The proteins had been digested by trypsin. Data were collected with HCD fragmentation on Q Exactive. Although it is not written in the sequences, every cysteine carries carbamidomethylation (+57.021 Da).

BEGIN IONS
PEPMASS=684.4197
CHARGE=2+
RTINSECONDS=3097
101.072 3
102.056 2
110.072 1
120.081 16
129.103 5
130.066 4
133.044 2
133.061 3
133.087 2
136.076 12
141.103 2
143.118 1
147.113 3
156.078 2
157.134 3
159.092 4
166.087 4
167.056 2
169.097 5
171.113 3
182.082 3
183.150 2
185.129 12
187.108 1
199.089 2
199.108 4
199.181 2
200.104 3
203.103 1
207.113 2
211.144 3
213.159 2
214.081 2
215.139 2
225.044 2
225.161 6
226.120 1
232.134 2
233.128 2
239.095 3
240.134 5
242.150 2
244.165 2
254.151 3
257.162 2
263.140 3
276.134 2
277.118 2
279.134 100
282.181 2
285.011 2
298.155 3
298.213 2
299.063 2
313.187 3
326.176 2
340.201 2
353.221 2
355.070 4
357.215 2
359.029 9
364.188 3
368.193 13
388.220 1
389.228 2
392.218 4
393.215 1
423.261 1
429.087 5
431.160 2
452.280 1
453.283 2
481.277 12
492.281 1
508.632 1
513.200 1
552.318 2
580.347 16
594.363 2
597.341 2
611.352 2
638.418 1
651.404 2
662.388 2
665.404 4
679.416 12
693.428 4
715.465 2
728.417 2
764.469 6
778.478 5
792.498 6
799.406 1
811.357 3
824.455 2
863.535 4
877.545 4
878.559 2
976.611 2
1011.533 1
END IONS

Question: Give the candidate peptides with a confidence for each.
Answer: LAIPAAQLVVLPY
Posterior probability: 99%

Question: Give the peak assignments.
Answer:
101.072  Q immonium
136.076  Y immonium
157.134  a2
182.082  y1
185.129  b2
240.134  int. PAA
279.134  y2
282.181  int. AIP
298.213  b3
313.187  int. AQL
353.221  int. AIPA
368.193  int. PAAQ
392.218  y3
481.277  int. PAAQL
580.347  int. PAAQLV
665.404  b7
778.478  b8
877.545  b9
976.611  b10

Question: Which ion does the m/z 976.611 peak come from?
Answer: m/z: 976.611 | Ion: b10 | Description: the first 10 residues (LAIPAAQLVV), charge 1+

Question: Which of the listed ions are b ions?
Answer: b2, b3, b7, b8, b9 and b10.